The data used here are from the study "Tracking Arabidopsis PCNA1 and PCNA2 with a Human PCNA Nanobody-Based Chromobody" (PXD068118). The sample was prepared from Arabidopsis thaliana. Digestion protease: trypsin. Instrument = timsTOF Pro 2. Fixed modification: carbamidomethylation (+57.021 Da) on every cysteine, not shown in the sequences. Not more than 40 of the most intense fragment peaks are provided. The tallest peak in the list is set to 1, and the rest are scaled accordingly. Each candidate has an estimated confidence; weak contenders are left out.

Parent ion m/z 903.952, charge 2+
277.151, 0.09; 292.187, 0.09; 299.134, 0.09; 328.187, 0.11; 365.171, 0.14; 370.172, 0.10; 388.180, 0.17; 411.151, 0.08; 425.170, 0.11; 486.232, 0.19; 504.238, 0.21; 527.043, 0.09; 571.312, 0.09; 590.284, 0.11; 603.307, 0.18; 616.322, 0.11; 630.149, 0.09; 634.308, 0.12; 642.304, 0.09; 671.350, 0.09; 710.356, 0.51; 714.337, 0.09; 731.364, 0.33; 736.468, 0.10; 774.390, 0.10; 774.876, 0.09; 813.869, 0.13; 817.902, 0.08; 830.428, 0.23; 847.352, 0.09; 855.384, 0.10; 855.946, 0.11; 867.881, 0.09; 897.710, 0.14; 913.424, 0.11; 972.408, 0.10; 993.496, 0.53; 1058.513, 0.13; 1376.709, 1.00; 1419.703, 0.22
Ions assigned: 277.151 int(IY); 370.172 b4-H2O; 388.180 b4; 486.232 y5-H2O; 504.238 y5; 603.307 y6; 710.356 y13++; 714.337 y7-NH3; 731.364 y7; 774.390 y14++; 817.902 y15++; 830.428 y8; 993.496 y9; 1058.513 b10-H2O; 1419.703 y13
Sequences that fit:
1. ATSQPDTIYVQVGDANK: 0.99
Mods: none | Formula: C77H123N21O29 | Share of listed intensity explained: 48% | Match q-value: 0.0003 | Order not fixed by the main ion series: A1-T2, P5-I8, G13-K17